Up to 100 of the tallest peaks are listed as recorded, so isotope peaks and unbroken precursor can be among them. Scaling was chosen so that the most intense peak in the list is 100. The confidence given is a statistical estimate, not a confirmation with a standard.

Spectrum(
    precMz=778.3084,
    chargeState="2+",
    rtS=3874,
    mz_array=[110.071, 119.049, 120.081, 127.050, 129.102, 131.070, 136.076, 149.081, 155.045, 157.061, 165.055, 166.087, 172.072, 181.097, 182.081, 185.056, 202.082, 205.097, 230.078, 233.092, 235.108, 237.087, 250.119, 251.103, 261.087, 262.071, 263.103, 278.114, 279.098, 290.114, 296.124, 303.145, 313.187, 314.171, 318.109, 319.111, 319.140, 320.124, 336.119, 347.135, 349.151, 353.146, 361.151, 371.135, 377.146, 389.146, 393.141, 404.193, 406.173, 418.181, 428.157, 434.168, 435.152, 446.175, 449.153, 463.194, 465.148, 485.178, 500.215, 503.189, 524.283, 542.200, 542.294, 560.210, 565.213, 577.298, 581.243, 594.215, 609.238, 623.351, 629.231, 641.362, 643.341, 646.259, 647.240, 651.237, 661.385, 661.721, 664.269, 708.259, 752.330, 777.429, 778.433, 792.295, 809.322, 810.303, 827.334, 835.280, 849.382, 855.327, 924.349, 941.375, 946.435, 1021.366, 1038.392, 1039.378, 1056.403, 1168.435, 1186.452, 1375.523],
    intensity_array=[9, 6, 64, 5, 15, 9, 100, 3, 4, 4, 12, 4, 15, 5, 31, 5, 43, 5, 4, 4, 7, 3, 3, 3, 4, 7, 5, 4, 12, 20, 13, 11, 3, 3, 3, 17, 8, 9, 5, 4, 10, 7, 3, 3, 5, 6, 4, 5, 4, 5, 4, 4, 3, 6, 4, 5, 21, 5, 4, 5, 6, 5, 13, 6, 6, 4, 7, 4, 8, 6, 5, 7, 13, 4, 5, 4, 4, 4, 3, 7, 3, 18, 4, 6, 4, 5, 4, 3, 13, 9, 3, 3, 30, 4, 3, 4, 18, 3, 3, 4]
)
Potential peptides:
  SNFGGGGSYNDFGNY | very strong, 98%
Modified residues: none
Calculated mass: 1554.6012 Da
Mass error: +0.7 ppm
Bond coverage: 11 of 14
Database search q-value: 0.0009
Precursor neutral mass: 1554.602 Da
Residues the ladder does not order: S1-N2, G6-S8
Matched peaks: 120.081: F immonium; 136.076: Y immonium; 172.072: int. GN; 182.081: y1; 185.056: b2-NH3; 202.082: b2; 205.097: int. FG; 230.078: int. ND; 233.092: int. SY-H2O; 235.108: int. DF-CO; 251.103: int. SY; 263.103: int. DF; 278.114: y2-H2O; 279.098: y2-NH3; 296.124: y2; 319.140: int. NFG; 320.124: int. DFG; 336.119: y3-NH3; 349.151: b3; 353.146: y3; 377.146: int. NDF; 389.146: b4-NH3; 393.141: int. YND; 406.173: b4; 434.168: int. NDFG; 463.194: b5; 500.215: y4; 503.189: b6-NH3; 560.210: b7-NH3; 646.259: b8-H2O; 647.240: b8-NH3; 664.269: b8; 809.322: b9-H2O; 810.303: b9-NH3; 827.334: b9; 924.349: b10-NH3; 941.375: b10; 1038.392: b11-H2O; 1039.378: b11-NH3; 1056.403: b11; 1186.452: b12-NH3

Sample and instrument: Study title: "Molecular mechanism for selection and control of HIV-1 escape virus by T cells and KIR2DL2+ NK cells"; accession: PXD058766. The study covers Homo sapiens and Human immunodeficiency virus 1. The study examines how HLA-C*12:02-restricted CD8+ T cells select an HIV-1 Pol escape mutant (PolV472A) and how KIR2DL2+ NK cells recognise cells infected with it. HLA class I immunopeptidomes were profiled from CD4.221-C*12:02 cells infected with wild-type NL4-3 or the PolV472A mutant virus, each sample split into odd and even HPLC fraction pools. Sample conditions: strain: CD4.221-C*12:02; material: B lymphoblastoid cells; treatment: HIV-1 NL4-3 PolV472A infection; genotype: virus Pol V472A mutant; time: 3 days post infection; extract: HLA class I peptides (W6/32 immunoprecipitation); fraction: even fraction pool. Digestion: none; peptides measured without protease treatment. MS used: Q Exactive HF.